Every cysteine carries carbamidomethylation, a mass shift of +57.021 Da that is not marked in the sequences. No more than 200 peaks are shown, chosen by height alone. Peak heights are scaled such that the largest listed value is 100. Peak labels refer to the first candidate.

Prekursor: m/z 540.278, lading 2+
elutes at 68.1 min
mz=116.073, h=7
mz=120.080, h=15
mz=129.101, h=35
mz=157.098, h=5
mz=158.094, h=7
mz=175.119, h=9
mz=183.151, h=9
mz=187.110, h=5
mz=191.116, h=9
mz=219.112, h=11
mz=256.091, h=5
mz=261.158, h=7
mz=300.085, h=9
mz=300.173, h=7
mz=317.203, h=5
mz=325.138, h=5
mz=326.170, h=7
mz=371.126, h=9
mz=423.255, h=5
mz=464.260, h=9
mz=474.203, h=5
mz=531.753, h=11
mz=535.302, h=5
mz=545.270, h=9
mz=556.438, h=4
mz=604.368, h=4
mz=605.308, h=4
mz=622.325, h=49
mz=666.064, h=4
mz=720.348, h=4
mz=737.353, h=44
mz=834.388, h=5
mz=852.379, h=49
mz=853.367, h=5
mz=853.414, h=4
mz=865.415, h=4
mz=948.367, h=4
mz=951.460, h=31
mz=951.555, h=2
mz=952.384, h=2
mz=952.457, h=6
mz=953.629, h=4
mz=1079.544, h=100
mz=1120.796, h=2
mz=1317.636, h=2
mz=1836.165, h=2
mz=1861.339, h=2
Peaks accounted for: 175.12 [y1+]; 464.26 [y4+]; 535.30 [y5+]; 622.33 [y6+]; 737.35 [y7+]; 852.38 [y8+]; 951.46 [y9+]; 834.39 [b8+]; 158.09 [y1-NH3+]; 605.31 [y6-NH3+]; 326.17 [b3-NH3+]; 531.75 [p-NH3++]; 1079.54 [p+]; 191.12 [internal AF-CO]; 219.11 [internal AF]; 120.08 [imm F]; 952.46 [y9+ isotope]
Candidate peptides:
1. KVDDSAFAAR	99%
Chemical formula: C46H74N14O16 | Monoisotopic mass: 1078.5407 Da | Bond coverage: 8 of 9 | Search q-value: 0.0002 | Neutral mass: 1078.541 Da

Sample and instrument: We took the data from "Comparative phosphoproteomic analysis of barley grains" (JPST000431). Sample conditions: organism: Hordeum vulgare; material: seed embryo; extract: phosphopeptide enrichment (HAMMOC). Digestion: trypsin. The data come from TripleTOF 5600.